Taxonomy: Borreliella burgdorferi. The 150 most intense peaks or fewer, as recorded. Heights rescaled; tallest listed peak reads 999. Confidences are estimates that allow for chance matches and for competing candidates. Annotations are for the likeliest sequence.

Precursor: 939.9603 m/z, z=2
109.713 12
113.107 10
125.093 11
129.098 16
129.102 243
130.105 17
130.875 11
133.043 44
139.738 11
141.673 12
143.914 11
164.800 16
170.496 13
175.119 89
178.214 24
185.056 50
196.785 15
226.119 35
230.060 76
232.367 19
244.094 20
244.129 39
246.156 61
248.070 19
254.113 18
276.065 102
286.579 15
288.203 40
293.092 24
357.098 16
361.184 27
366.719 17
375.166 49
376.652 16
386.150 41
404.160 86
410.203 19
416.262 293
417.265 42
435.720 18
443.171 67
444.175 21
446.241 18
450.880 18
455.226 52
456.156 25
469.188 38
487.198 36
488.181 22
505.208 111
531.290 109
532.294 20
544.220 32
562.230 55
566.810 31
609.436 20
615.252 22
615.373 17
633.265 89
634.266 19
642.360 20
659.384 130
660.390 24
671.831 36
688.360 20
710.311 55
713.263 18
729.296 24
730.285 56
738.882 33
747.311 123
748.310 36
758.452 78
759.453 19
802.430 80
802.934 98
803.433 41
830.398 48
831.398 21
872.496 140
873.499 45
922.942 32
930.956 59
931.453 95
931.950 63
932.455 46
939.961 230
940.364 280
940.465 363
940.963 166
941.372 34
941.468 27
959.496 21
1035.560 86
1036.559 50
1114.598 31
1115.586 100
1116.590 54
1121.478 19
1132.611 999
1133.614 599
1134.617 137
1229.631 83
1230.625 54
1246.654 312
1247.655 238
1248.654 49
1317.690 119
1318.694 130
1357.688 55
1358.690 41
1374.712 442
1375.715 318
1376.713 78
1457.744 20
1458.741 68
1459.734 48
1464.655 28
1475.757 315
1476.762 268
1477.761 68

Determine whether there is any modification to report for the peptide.
Yes, this peptide has carbamidomethylation on C1.

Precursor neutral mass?
Mass (neutral) 1877.906 Da, computed as (m/z − 1.00728) × 2.

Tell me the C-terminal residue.
Arginine [R].

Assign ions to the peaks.
175.119 y1 +R, 288.203 y2 +L, 416.262 y3 +Q, 531.290 y4 +D, 659.384 y5 +K, 758.452 y6 +V, 872.496 y7 +N, 1035.560 y8 +Y, 1132.611 y9 +P, 566.810 y9++, 1246.654 y10 +N, 1317.690 y11 +A, 1374.712 y12 +G, 1475.757 y13 +T, 802.430 y14++ +K, 276.065 b2 +C[Carbamidomethyl]D, 404.160 b3 +K, 505.208 b4 +T, 562.230 b5 +G, 633.265 b6 +A, 747.311 b7 +N, 1121.478 b10 +PYN, 642.360 y5-NH3, 1114.598 y9-H2O, 1115.586 y9-NH3, 1229.631 y10-NH3, 1357.688 y12-NH3, 1457.744 y13-H2O, 1458.741 y13-NH3, 386.150 b3-H2O, 487.198 b4-H2O, 488.181 b4-NH3, 544.220 b5-H2O, 615.252 b6-H2O, 729.296 b7-H2O, 730.285 b7-NH3, 133.043 a1, 248.070 a2, 930.956 prec-H2O++, 931.453 prec-NH3++, 939.961 prec++, 244.094 DQ internal, 244.129 DK internal, 375.166 NPY internal, 417.265 y3 isotope, 532.294 y4 isotope, 634.266 b6 isotope, 660.390 y5 isotope, 748.310 b7 isotope, 759.453 y6 isotope, 802.934 y14++ isotope, 803.433 y14++ 2nd isotope, 873.499 y7 isotope, 931.950 prec-NH3++ isotope, 932.455 prec-NH3++ 2nd isotope, 940.465 prec++ isotope, 940.963 prec++ 2nd isotope, 941.468 prec++ 3rd isotope, 1036.559 y8 isotope, 1116.590 y9-NH3 isotope, 1133.614 y9 isotope, 1134.617 y9 2nd isotope, 1230.625 y10-NH3 isotope, 1247.655 y10 isotope, 1248.654 y10 2nd isotope, 1318.694 y11 isotope, 1358.690 y12-NH3 isotope, 1375.715 y12 isotope, 1376.713 y12 2nd isotope, 1459.734 y13-NH3 isotope, 1476.762 y13 isotope, 1477.761 y13 2nd isotope

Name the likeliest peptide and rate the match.
C[Carbamidomethyl]DKTGANPYNVKDQLR
Probability: 0.99